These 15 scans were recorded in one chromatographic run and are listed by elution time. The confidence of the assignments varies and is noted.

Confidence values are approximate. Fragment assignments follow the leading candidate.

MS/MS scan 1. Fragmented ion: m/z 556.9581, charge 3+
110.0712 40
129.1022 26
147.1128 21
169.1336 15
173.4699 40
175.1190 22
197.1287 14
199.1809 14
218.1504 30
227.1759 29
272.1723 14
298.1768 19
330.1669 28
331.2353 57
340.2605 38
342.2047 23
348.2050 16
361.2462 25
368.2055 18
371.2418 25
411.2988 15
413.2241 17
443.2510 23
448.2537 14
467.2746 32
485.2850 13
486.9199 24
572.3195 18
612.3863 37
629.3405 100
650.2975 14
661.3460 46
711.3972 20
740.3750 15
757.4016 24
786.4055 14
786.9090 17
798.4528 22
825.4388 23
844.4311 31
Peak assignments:
175.1190,y_1
368.2055,b_3
371.2418,y_3
413.2241,b_7^2
467.2746,b_4
485.2850,y_4
572.3195,y_5
629.3405,y_6
711.3972,b_6
740.3750,y_7-17
757.4016,y_7
786.4055,y_14^2
786.9090,y_14^2 isotope
825.4388,b_7
844.4311,y_8
ID: PNRVPFNSQGSNPVR
Probability: 0.99
Modified residues: none; Bond coverage: 11 of 14

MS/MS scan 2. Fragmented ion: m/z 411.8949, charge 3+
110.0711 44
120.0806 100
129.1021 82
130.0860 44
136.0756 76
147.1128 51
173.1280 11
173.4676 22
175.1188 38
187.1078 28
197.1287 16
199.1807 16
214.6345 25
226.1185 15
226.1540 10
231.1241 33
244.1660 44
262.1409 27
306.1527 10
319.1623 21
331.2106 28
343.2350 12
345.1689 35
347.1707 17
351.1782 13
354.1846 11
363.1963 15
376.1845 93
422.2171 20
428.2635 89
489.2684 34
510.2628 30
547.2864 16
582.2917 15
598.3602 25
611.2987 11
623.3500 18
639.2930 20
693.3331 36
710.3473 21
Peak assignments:
110.0711,immonium H
129.1021,a_1
175.1188,y_1
214.6345,y_4^2
331.2106,y_3
347.1707,b_7^2
351.1782,b_3
422.2171,b_4
428.2635,y_4
693.3331,b_7
ID: [Formyl]-KGHAVGDIPGVR
Probability: 0.20
Runners-up: K[Formyl]GHAVGDIPGVR, probability 0.05
Same sequence; the site is what is uncertain.

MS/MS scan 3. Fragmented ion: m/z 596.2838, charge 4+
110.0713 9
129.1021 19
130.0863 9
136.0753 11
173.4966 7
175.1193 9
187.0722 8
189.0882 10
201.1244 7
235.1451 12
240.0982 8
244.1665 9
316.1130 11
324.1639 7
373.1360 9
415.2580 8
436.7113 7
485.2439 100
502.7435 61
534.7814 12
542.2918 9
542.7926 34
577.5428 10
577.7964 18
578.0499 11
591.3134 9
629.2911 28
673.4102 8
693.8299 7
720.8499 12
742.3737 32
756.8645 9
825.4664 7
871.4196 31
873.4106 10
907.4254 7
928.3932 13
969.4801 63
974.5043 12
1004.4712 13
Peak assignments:
175.1193,y_1
187.0722,int. AD
316.1130,int. EAD
373.1360,int. GGEE
436.7113,y_9^2
485.2439,y_10^2
534.7814,y_11^2
629.2911,b_6
720.8499,y_15^2
742.3737,b_7
871.4196,b_8
969.4801,y_10
ID: KGQEADLEAGGEEVPEAN[Ammonia-loss]GSAGKR
Probability: 0.35

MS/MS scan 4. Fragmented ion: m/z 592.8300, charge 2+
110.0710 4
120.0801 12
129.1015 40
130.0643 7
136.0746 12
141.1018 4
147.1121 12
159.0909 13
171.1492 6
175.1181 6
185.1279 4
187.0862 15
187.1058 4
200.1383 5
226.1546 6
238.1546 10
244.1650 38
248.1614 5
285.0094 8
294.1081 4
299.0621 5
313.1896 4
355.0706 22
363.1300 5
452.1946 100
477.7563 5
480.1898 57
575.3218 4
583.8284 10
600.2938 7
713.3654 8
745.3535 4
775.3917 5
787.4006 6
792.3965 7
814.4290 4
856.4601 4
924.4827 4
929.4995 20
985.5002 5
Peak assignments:
129.1015,y_1-18
147.1121,y_1
226.1546,y_2-18
238.1546,b_2-18
244.1650,y_2
313.1896,b_3
583.8284,prec-18^2
924.4827,b_9-17
929.4995,y_9
ID: [Formyl]-VKGDVDVSLPK
Probability: 0.40

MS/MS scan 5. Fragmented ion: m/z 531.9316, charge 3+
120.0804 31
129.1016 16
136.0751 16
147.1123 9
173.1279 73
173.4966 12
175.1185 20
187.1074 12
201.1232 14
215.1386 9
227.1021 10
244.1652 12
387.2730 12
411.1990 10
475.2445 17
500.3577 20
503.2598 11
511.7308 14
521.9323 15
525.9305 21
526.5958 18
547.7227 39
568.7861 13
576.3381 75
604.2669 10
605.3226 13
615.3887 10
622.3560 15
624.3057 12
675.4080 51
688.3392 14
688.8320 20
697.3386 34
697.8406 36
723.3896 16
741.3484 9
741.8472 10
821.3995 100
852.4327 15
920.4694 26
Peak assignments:
173.1279,a_2
175.1185,y_1
201.1232,b_2
387.2730,y_3
500.3577,y_4
525.9305,prec-18^3
568.7861,y_10^2
615.3887,y_5
624.3057,y_11-18^2
688.3392,y_12-18^2
688.8320,y_12-17^2
697.3386,y_12^2
697.8406,y_12^2 isotope
ID: SIQEAPVSEDLVIR and a calcium ion in place of two protons (+37.947 Da), position not fixed by the fragments
Probability: 0.40

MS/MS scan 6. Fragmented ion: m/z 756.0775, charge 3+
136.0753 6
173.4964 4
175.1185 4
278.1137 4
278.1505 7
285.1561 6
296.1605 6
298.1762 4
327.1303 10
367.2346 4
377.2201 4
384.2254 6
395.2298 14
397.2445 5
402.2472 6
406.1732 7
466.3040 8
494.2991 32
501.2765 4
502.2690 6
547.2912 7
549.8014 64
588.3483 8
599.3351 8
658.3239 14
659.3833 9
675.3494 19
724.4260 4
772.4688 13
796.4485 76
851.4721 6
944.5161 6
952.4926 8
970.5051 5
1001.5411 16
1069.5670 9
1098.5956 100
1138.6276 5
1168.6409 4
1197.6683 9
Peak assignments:
136.0753,immonium Y
175.1185,y_1
278.1137,int. NY
278.1505,int. PPT-18
285.1561,int. GIN
296.1605,int. PPT
298.1762,int. PTV
327.1303,int. PGGD
384.2254,b_4
395.2298,int. PPTV
397.2445,int. PTVV
402.2472,y_3
406.1732,int. NYQ
494.2991,int. PPTVV
501.2765,y_9^2
547.2912,b_5
549.8014,y_10^2
588.3483,y_4
599.3351,y_11^2
658.3239,b_6-17
659.3833,y_5
675.3494,b_6
772.4688,y_6
796.4485,y_15^2
851.4721,y_16-18^2
944.5161,y_8
952.4926,b_9-18
970.5051,b_9
1001.5411,y_9
1069.5670,b_10
1098.5956,y_10
1168.6409,b_11
1197.6683,y_11
ID: VGINYQPPTVVPGGDLAK[Carboxymethyl]VQR
Probability: 0.75

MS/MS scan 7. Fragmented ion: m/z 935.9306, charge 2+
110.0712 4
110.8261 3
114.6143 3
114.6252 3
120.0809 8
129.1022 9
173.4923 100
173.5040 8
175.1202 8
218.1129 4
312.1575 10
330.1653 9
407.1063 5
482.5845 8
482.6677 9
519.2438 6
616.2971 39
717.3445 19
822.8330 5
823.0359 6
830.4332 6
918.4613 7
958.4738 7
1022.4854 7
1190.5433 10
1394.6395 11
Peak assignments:
120.0809,immonium F
129.1022,y_1-18
312.1575,b_3-18
330.1653,b_3
519.2438,y_4
616.2971,y_5
717.3445,y_6
830.4332,y_7
958.4738,y_8
1190.5433,y_10
1394.6395,y_12
ID: LTDFGFC[Carboxymethyl]AQITPEQS[Formyl]K
Probability: 0.85
Modified residues: carboxymethylation on C7 and formylation on S15; Bond coverage: 8 of 15

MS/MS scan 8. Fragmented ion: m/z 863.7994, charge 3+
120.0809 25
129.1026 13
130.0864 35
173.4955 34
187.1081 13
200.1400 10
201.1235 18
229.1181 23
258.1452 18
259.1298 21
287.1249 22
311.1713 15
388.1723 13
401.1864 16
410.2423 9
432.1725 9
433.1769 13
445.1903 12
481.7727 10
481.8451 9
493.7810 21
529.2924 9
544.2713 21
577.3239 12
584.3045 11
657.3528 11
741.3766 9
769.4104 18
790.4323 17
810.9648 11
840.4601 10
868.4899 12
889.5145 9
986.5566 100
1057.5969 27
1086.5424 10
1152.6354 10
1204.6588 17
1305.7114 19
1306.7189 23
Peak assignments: -
ID: none found

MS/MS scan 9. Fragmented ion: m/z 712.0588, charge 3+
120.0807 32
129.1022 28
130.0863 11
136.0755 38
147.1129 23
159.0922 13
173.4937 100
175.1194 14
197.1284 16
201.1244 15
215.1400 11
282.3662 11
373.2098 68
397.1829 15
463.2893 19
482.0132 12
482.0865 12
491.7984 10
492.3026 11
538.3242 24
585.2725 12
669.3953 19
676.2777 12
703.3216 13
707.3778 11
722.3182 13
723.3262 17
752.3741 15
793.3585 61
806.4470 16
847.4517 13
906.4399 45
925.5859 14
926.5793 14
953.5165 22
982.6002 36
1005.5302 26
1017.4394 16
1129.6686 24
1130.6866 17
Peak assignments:
120.0807,immonium F
129.1022,y_1-18
130.0863,y_1-17
136.0755,immonium Y
147.1129,y_1
197.1284,int. TL-18
201.1244,int. SI
215.1400,int. TL
373.2098,y_3
463.2893,y_8^2
491.7984,y_9^2
492.3026,y_9^2 isotope
722.3182,b_6
793.3585,b_7
906.4399,b_8
925.5859,y_8
982.6002,y_9
1129.6686,y_10
ID: M[Oxidation]T[Dehydrated]YQSIAIVFGPTLLKPEK
Probability: 0.20
Runners-up: M[Oxidation]TYQS[Dehydrated]IAIVFGPTLLKPEK, probability 0.15
Same sequence; the site is what is uncertain.

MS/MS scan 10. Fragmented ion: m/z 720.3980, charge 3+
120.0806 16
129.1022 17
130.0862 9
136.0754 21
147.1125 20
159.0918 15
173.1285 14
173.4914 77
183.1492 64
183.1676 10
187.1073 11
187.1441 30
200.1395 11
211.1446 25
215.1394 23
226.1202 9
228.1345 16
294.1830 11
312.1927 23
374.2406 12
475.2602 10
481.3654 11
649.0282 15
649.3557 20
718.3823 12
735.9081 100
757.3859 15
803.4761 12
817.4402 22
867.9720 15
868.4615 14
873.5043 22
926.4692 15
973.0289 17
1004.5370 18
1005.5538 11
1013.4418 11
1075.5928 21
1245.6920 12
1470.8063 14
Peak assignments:
129.1022,y_1-18
130.0862,y_1-17
136.0754,immonium Y
147.1125,y_1
183.1492,int. PI-28
187.1441,a_2
211.1446,int. PI
215.1394,b_2
226.1202,int. PQ
228.1345,int. GAV
294.1830,b_3-18
312.1927,b_3
374.2406,y_4
475.2602,int. PITY
735.9081,y_14^2
817.4402,y_15^2
867.9720,y_16^2
873.5043,y_8
973.0289,y_18^2
1004.5370,y_9
1075.5928,y_10
1245.6920,y_12
1470.8063,y_14
ID: LTPITYPQGLAMAK[Carboxymethyl]EIGAVK
Probability: 0.70

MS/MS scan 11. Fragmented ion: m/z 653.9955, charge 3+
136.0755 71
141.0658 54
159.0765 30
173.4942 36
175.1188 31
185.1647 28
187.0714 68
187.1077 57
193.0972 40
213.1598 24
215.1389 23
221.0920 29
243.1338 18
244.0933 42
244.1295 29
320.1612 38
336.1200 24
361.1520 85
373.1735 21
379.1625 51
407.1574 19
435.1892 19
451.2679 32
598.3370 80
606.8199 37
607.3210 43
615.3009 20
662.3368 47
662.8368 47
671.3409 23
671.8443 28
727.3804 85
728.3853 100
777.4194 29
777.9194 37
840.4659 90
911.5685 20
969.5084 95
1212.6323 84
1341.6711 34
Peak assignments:
136.0755,immonium Y
159.0765,a_2
175.1188,y_1
185.1647,int. VL-28
187.0714,b_2
193.0972,int. GY-28
213.1598,int. VL
215.1389,int. LE-28
221.0920,int. GY
243.1338,int. LE
244.0933,b_3
244.1295,int. GK[Carboxymethyl]
320.1612,int. GYV
336.1200,int. DGY
373.1735,int. EGK[Carboxymethyl]
379.1625,a_4
407.1574,b_4
435.1892,int. DGYV
451.2679,y_3
598.3370,y_4
606.8199,y_9^2
607.3210,y_9^2 isotope
662.3368,y_10-18^2
662.8368,y_10-18^2 isotope
671.3409,y_10^2
671.8443,y_10^2 isotope
727.3804,y_5
777.4194,y_12^2
777.9194,y_12^2 isotope
840.4659,y_6
969.5084,y_7
1212.6323,y_9
1341.6711,y_10
ID: ADGYVLEGK[Carboxymethyl]ELEFYLR
Probability: 0.75

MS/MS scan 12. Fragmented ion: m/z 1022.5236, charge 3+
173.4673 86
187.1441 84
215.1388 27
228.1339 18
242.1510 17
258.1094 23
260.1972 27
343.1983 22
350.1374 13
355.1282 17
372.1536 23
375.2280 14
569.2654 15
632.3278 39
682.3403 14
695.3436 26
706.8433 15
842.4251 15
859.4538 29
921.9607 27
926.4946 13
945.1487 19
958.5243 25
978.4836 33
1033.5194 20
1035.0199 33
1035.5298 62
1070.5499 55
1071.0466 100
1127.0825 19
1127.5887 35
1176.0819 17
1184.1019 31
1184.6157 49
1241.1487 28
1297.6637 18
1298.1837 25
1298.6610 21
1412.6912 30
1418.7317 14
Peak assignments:
187.1441,a_2
215.1388,b_2
228.1339,int. NL
242.1510,int. IQ
258.1094,int. QE
260.1972,y_2
343.1983,b_3
372.1536,int. QEN
375.2280,y_3
569.2654,b_5-17
632.3278,y_6
682.3403,b_6-17
706.8433,y_13^2
842.4251,y_16^2
859.4538,y_8
926.4946,b_8
958.5243,y_9
978.4836,y_19^2
1035.0199,y_20^2
1035.5298,y_20^2 isotope
1070.5499,y_21^2
1071.0466,y_21^2 isotope
1127.0825,y_22^2
1127.5887,y_22^2 isotope
1184.1019,y_23^2
1297.6637,y_25^2
1412.6912,y_13
ID: TIQENLNLALNSASAIGC[Carboxymethyl]HVVNIGAEDLK
Probability: 0.99
Modified residues: carboxymethylation on C18; Bond coverage: 15 of 28

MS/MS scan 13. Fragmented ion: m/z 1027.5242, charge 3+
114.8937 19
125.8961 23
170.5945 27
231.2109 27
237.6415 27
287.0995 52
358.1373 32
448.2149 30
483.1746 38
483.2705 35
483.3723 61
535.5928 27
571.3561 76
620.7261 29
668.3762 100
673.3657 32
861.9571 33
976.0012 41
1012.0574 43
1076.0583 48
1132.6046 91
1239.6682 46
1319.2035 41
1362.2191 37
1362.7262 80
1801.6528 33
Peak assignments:
287.0995,b_3
358.1373,b_4
571.3561,y_4
668.3762,y_11^2
861.9571,y_14^2
1076.0583,y_18^2
1132.6046,y_19^2
1239.6682,y_21^2
1362.2191,y_24^2
1362.7262,y_24^2 isotope
ID: DGNASGTTLLEALDC[Carboxymethyl]ILPPTRPTDK[Carboxymethyl]PLR
Probability: 0.35

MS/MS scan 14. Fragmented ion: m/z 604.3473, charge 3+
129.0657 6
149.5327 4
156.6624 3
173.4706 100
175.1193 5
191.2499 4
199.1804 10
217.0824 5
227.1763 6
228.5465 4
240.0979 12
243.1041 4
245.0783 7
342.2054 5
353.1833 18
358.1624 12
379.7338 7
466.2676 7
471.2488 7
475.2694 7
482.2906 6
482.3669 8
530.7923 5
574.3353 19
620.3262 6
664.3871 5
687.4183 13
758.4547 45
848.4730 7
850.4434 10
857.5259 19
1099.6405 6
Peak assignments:
175.1193,y_1
199.1804,int. LL-28
217.0824,int. DE-28
227.1763,int. LL
240.0979,b_2-18
245.0783,int. DE
342.2054,int. LLD
353.1833,b_3-18
358.1624,int. LDE
379.7338,y_6^2
466.2676,b_4-18
471.2488,int. LLDE
475.2694,y_3
574.3353,y_4
664.3871,y_11^2
687.4183,y_5
758.4547,y_6
857.5259,y_7
1099.6405,y_9
ID: EQLLLDELVALVNK[Carboxymethyl]R
Probability: 0.75

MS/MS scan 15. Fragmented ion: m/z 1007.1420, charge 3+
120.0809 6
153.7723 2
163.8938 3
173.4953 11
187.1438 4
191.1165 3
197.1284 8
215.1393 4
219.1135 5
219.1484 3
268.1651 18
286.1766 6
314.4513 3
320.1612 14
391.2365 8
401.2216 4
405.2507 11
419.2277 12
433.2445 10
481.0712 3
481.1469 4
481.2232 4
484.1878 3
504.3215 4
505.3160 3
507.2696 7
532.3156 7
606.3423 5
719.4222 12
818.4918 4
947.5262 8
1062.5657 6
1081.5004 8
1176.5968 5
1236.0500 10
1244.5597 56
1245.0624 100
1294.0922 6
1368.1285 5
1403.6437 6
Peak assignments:
120.0809,immonium F
187.1438,a_2
191.1165,int. AF-28
197.1284,b_2-18
215.1393,b_2
219.1135,int. AF
268.1651,b_3-18
286.1766,b_3
320.1612,int. TAF
405.2507,a_4
419.2277,int. TAFV
433.2445,b_4
504.3215,a_5
507.2696,y_5
532.3156,b_5
606.3423,y_6
719.4222,y_7
818.4918,y_8
947.5262,y_9
1062.5657,y_10
1081.5004,y_19^2
1176.5968,y_11
1236.0500,y_22-17^2
1244.5597,y_22^2
1245.0624,y_22^2 isotope
1294.0922,y_23^2
ID: ITAFVPNDGC[Carboxymethyl]LNFIEENDEVLVAGFGR and a sodium ion in place of a proton (+21.982 Da), position not fixed by the fragments
Probability: 0.40

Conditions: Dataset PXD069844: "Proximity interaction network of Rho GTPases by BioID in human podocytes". This sample is of Homo sapiens origin. BioID proximity labelling in immortalized human podocytes with BirA-tagged RhoA, Rac1 and Cdc42 baits. Baits cover wild-type, nucleotide-free and constitutively active forms to map interactors of each nucleotide state. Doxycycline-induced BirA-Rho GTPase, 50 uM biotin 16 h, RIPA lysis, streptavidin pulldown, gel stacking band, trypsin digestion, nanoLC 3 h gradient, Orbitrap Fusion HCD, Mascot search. The sample: material: immortalized podocytes, streptavidin pulldown; treatment: BioID bait Rac1; genotype: nucleotide-free mutant. Digestion was done with trypsin. Spectra from Orbitrap Fusion.